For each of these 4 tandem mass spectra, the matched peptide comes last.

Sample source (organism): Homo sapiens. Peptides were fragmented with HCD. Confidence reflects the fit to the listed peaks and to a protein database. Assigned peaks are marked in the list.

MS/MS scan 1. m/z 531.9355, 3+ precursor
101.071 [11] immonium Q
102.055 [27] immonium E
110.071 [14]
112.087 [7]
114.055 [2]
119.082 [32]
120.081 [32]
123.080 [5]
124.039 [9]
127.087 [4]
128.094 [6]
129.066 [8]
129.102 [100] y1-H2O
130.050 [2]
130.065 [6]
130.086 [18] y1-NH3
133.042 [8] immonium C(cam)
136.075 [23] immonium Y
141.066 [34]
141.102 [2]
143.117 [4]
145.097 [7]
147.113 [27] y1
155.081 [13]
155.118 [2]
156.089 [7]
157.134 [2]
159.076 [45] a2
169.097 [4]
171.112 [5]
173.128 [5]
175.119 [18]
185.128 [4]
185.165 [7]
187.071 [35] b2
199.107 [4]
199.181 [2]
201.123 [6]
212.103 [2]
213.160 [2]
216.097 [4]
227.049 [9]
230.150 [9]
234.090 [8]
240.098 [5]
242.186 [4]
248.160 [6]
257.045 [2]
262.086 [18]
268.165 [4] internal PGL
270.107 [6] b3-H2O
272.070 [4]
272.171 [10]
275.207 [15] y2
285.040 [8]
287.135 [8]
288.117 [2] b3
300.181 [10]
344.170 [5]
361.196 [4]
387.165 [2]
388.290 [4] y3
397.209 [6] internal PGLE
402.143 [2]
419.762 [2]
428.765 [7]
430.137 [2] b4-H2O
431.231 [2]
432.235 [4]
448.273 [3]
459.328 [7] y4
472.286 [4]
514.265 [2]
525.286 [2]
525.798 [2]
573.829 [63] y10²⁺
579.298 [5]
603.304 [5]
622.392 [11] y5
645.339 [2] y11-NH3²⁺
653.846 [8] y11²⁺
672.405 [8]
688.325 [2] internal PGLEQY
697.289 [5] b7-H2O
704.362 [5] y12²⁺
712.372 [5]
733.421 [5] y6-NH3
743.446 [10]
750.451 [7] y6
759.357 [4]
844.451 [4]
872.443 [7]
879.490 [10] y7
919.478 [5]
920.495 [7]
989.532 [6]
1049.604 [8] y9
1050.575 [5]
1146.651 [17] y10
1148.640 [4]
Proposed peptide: GETC(cam)PGLEQYAIKK
How sure: high, 99%
Also possible: none

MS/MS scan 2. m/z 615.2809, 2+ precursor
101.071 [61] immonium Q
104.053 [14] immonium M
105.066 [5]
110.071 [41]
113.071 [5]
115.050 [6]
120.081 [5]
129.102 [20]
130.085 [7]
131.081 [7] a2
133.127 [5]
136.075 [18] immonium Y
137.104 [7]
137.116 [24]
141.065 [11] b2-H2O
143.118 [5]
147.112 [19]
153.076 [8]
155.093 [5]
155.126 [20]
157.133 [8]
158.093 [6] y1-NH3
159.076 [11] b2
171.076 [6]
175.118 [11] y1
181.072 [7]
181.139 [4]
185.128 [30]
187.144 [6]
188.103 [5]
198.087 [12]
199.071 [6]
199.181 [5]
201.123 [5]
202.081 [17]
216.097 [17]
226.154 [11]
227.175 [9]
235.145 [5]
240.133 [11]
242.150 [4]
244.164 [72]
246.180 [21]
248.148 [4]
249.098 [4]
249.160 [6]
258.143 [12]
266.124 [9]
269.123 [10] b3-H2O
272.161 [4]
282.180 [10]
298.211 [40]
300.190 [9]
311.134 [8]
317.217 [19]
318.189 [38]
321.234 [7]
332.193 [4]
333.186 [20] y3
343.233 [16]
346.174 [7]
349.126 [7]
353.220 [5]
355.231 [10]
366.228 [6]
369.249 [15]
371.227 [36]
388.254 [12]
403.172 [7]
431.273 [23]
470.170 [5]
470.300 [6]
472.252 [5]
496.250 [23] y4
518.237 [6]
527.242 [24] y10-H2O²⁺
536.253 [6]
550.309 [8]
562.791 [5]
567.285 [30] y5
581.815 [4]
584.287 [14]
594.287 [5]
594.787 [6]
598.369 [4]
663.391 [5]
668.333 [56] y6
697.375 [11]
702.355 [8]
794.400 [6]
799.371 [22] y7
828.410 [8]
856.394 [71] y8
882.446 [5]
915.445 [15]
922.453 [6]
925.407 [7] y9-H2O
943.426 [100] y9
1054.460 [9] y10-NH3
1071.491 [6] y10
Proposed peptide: ASQSGMTAYGTR
How sure: high, 99%
Also possible: none

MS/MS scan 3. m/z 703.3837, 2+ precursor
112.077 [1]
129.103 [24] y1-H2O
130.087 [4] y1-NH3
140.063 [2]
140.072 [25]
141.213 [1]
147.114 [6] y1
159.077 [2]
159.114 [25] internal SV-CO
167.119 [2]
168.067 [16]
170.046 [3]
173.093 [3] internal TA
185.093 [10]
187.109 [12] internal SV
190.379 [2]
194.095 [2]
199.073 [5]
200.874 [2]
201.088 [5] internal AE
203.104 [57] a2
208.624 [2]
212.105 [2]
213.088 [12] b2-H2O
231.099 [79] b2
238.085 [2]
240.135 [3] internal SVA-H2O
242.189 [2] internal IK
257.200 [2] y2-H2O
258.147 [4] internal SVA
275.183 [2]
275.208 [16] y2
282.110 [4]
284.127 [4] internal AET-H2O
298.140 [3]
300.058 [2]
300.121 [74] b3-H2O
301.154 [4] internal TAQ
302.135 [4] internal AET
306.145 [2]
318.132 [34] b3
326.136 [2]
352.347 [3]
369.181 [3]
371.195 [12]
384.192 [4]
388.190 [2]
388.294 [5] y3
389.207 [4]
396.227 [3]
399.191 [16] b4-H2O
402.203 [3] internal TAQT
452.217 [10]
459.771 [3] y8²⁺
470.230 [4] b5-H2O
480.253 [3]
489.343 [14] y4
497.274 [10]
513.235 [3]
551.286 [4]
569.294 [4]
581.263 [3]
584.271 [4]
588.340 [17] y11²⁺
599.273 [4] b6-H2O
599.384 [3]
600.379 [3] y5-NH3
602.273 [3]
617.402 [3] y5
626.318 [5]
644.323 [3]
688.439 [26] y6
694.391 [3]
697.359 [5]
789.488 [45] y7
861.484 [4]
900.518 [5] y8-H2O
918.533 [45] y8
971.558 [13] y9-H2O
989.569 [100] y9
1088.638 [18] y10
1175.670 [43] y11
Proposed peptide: TESVAETAQTIKK
How sure: high, 99%
Also possible: none

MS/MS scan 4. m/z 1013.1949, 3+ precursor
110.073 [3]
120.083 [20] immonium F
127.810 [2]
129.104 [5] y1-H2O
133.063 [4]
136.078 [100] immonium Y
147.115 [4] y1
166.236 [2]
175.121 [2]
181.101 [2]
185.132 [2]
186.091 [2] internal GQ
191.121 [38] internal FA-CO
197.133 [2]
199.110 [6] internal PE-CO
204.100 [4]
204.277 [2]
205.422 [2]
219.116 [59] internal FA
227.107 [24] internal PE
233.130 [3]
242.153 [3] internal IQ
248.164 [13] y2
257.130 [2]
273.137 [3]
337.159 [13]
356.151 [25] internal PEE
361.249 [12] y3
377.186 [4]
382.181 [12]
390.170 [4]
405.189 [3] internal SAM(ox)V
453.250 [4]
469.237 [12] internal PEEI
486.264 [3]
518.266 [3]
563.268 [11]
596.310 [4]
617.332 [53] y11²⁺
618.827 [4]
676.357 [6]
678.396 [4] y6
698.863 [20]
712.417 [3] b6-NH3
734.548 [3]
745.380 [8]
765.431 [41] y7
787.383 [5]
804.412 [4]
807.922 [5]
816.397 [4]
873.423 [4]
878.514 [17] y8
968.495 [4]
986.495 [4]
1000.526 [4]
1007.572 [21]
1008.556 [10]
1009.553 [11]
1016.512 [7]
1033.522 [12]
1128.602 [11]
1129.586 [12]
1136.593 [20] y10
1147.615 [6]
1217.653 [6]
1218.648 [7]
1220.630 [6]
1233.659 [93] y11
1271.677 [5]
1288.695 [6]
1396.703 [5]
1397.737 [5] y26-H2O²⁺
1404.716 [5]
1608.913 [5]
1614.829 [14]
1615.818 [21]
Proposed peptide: KPYIQVDIGGGQTKTFAPEEISAM(ox)VLTK
How sure: fairly high, 90%
Also possible: none